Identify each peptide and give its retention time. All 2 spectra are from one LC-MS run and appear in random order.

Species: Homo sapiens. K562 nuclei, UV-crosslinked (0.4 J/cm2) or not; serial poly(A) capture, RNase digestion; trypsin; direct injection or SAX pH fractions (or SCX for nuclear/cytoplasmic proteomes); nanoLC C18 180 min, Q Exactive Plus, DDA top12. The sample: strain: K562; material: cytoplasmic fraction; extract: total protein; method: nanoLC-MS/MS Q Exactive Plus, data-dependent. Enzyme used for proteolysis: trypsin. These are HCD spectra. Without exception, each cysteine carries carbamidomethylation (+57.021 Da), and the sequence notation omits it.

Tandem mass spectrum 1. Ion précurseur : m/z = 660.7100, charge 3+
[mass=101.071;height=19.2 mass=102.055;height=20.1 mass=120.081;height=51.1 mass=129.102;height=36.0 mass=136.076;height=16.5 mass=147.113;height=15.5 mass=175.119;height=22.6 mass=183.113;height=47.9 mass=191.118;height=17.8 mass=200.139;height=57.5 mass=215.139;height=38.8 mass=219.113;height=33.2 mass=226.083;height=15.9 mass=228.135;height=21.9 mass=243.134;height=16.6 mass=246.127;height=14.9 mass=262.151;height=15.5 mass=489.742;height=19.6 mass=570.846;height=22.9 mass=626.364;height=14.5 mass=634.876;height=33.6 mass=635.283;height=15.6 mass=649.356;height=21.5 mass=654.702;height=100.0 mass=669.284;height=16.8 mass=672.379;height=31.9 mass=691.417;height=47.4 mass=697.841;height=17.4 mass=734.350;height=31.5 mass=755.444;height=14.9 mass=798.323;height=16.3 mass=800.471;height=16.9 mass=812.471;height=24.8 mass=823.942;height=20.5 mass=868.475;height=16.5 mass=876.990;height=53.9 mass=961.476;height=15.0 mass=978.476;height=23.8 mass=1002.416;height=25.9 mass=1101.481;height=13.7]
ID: QVENQLQVQLKQLQQR (probable)
Fragment ions: 101.071 = a1, 102.055 = immonium E, 175.119 = y1, 200.139 = a2, 228.135 = b2, 570.846 = y9^2, 626.364 = y10-17^2, 634.876 = y10^2, 654.702 = precursor-18^3, 672.379 = y5, 691.417 = y11^2, 755.444 = y12^2, 800.471 = y6, 812.471 = y13^2, 868.475 = y14-17^2, 876.990 = y14^2
RT (min): 88.3

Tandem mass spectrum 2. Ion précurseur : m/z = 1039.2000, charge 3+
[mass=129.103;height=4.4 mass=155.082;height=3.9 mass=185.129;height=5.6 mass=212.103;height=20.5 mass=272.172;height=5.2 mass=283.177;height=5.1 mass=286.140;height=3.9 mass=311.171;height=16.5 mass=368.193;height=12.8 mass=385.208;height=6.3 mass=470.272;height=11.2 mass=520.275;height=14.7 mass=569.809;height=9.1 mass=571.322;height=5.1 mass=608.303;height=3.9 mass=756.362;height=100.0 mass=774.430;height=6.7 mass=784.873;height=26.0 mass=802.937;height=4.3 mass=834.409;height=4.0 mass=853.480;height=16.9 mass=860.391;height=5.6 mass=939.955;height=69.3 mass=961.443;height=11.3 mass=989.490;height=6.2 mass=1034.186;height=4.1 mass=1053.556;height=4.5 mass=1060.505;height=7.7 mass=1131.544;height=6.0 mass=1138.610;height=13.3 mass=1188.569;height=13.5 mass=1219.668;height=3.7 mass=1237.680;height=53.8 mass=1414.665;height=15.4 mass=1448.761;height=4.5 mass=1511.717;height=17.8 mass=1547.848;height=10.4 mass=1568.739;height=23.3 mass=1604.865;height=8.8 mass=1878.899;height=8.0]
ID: IAEAKGPSVGEVVPNVGPPEGAVTCETPTPR (secure)
Fragment ions: 155.082 = int(GP), 185.129 = b2, 212.103 = int(PN), 272.172 = y2, 283.177 = int(KGP), 286.140 = int(VGE), 311.171 = int(VPN), 368.193 = int(PNVG), 385.208 = b4, 470.272 = y4, 520.275 = b11^2, 569.809 = b12^2, 571.322 = y5, 756.362 = y14^2, 774.430 = b16^2, 784.873 = y15^2, 802.937 = b17^2, 834.409 = y16^2, 853.480 = b9, 860.391 = y7, 939.955 = y18^2, 961.443 = y8, 989.490 = y19^2, 1060.505 = y9, 1131.544 = y10, 1138.610 = b12, 1188.569 = y11, 1219.668 = b13-18, 1237.680 = b13, 1414.665 = y13, 1511.717 = y14, 1547.848 = b16, 1568.739 = y15, 1604.865 = b17, 1878.899 = y18
RT (min): 98.7